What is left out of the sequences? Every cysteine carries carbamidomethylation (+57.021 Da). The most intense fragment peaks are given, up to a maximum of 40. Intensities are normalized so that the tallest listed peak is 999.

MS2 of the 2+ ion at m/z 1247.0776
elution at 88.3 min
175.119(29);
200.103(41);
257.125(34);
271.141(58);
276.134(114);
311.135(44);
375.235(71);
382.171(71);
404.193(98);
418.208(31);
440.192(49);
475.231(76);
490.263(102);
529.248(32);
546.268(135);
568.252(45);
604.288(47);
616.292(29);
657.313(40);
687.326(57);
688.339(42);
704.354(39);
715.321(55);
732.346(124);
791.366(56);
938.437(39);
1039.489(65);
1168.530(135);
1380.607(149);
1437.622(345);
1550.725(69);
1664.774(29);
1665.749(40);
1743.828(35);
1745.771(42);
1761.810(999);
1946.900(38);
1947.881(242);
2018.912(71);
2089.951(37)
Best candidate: FQQAAWPNLGPDETFWDDTVR, probability 99%
Mods: none | Monoisotopic mass: 2492.1397 Da | Bond coverage: 16 of 20 | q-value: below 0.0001 | Observed mass: 2492.141 Da
Fragment ions:
175.119	y1+
200.103	int. QA
257.125	int. QQ
271.141	int. QAA
276.134	b2+
375.235	y3+
404.193	b3+
475.231	b4+
490.263	y4+
529.248	b5-NH3+
546.268	b5+
704.354	a6+
715.321	b6-NH3+
732.346	b6+
791.366	y6+
938.437	y7+
1039.489	y8+
1168.530	y9+
1380.607	y11+
1437.622	y12+
1550.725	y13+
1664.774	y14+
1761.810	y15+
1947.881	y16+
2018.912	y17+
2089.951	y18+

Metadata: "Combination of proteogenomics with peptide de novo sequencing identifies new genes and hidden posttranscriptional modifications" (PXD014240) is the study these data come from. The sample analysed here came from Sordaria macrospora. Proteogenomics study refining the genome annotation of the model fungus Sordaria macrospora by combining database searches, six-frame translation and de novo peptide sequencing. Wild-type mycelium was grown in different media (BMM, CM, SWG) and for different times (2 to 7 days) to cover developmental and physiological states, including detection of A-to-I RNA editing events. Conditions of this sample: strain: R19027 (wild type); genotype: wild type; genome: PRJNA391581; material: mycelium; time: 7 days; medium: BMM liquid medium; method: trypsin digestion, pH 8. The peptides result from digestion with trypsin.